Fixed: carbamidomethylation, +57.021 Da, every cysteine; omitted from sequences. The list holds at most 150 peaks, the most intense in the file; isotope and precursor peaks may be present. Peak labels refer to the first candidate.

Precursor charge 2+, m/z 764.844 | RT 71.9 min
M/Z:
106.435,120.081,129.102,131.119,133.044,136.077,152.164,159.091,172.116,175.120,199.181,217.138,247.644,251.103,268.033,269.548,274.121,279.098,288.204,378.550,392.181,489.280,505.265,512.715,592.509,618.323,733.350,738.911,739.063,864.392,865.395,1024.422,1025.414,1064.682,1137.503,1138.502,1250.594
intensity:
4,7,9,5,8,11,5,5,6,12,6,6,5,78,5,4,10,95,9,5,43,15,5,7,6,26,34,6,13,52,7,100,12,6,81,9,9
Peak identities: [(175.120, "y1 +R"), (288.204, "y2 +L"), (489.280, "y4 +SN"), (618.323, "y5 +E"), (733.350, "y6 +D"), (864.392, "y7 +M"), (1024.422, "y8 +C"), (512.715, "y8^2"), (1137.503, "y9 +L"), (1250.594, "y10 +I"), (279.098, "b2 +DY"), (392.181, "b3 +I"), (505.265, "b4 +L"), (251.103, "a2"), (274.121, "internal-LC"), (133.044, "imm. C(cam)"), (136.077, "imm. Y"), (865.395, "y7 13C"), (1138.502, "y9 13C")]
Suggested sequence: DYILCMDESNLR - firm
Modified residues: only the fixed ones | Explained intensity: 84% | Precursor neutral mass: 1527.673 Da | Order not shown by the fragments: D1-Y2, S9-N10

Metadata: Enzymatic digestion was performed using trypsin. Spectra were acquired by HCD fragmentation; the instrument was Q Exactive.